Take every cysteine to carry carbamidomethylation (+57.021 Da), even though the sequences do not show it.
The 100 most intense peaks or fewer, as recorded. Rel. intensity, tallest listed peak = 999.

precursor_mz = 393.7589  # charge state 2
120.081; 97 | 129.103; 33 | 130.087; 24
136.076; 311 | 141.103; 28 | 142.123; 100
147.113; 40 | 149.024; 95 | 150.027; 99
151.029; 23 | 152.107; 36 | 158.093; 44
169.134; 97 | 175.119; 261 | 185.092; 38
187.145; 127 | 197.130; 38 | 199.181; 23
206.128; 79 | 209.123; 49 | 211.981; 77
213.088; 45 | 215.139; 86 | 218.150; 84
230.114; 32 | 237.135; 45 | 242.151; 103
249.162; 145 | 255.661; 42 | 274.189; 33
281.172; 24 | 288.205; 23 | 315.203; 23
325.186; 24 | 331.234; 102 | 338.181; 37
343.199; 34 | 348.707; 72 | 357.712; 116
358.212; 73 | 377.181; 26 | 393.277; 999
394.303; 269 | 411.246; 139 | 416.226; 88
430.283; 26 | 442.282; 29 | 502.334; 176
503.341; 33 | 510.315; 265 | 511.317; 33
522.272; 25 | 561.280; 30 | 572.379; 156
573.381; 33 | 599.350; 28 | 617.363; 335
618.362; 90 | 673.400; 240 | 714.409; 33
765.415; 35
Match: TIQLLAK
Reliability: 95%
Elemental formula: C36H67N9O10
Theoretical neutral mass: 785.5011 Da
Mass error: +2.7 ppm
Cleavages seen: 5 of 6
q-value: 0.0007
Protein match: Potassium channel domain-containing protein (BruAb1_1368, Q57CD5)
Protein positions: 264-270
Stretches of unproven order: T1-I2
Matched peaks: 572.379 is y5 | 187.145 is a2 | 331.234 is y3 | 215.139 is b2 | 218.150 is y2 | 147.113 is y1 | 197.130 is b2-H2O | 343.199 is b3 | 573.381 is y5 M+1 | 129.103 is y1-H2O | 325.186 is b3-H2O | 130.087 is y1-NH3 | 315.203 is a3

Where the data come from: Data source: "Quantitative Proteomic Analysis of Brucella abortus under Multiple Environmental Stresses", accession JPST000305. Derived from Brucella abortus. Recorded for this sample: strain: 104-M; material: cells. Proteolytic enzyme: trypsin. Data acquired on Q Exactive.